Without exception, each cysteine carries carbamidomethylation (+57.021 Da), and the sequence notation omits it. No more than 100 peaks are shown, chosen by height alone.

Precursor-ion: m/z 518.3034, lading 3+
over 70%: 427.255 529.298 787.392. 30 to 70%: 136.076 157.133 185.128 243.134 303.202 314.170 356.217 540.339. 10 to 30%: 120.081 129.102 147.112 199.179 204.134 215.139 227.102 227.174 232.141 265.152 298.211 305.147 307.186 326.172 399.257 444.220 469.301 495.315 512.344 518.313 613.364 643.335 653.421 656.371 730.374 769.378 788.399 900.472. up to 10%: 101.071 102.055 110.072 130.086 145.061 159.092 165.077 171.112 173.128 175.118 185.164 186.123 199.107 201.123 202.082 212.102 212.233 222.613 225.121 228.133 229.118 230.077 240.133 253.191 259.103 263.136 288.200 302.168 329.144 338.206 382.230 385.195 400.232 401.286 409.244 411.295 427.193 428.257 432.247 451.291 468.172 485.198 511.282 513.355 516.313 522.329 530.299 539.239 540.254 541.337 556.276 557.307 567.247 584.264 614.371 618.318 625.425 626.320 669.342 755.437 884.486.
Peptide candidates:
  IALELLIGSNPEVGK (confidence 0.99)
PTMs: none
Calculated mass: 1551.8872 Da
Error: +0.7 ppm
Bonds covered: 13 of 14
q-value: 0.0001
Species: Mus musculus
Order not fixed by the main ion series: I1-A2
Assignments:
* 147.112 = y1 +K
* 204.134 = y2 +G
* 303.202 = y3 +V
* 432.247 = y4 +E
* 529.298 = y5 +P
* 265.152 = y5^2
* 643.335 = y6 +N
* 730.374 = y7 +S
* 787.392 = y8 +G
* 900.472 = y9 +I
* 185.128 = b2 +IA
* 298.211 = b3 +L
* 427.255 = b4 +E
* 540.339 = b5 +L
* 653.421 = b6 +L
* 129.102 = y1-18
* 130.086 = y1-17
* 186.123 = y2-18
* 511.282 = y5-18
* 626.320 = y6-17
* 769.378 = y8-18
* 385.195 = y8-18^2
* 409.244 = b4-18
* 522.329 = b5-18
* 157.133 = a2
* 399.257 = a4
* 512.344 = a5
* 625.425 = a6
* 145.061 = GS internal
* 171.112 = IG internal
* 199.107 = PE-28 internal
* 199.179 = LL-28 internal
* 201.123 = EV-28 internal
* 202.082 = SN internal
* 212.102 = NP internal
* 215.139 = LE-28 internal
* 225.121 = LE-18 internal
* 227.102 = PE internal
* 227.174 = LL internal
* 229.118 = EV internal
* 243.134 = LE internal
* 259.103 = GSN internal
* 314.170 = ALE internal
* 326.172 = PEV internal
* 338.206 = LEL-18 internal
* 356.217 = LEL internal
* 469.301 = LELL internal
* 102.055 = imm E
* 428.257 = b4 iso1
* 530.299 = y5 iso1
* 541.337 = b5 iso1
* 788.399 = y8 iso1

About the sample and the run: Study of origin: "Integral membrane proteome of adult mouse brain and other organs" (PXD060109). This one is from Mus musculus. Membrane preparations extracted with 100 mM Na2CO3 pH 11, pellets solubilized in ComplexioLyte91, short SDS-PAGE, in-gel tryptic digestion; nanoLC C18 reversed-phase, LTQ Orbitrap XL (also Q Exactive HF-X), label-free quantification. Protein cleavage by trypsin.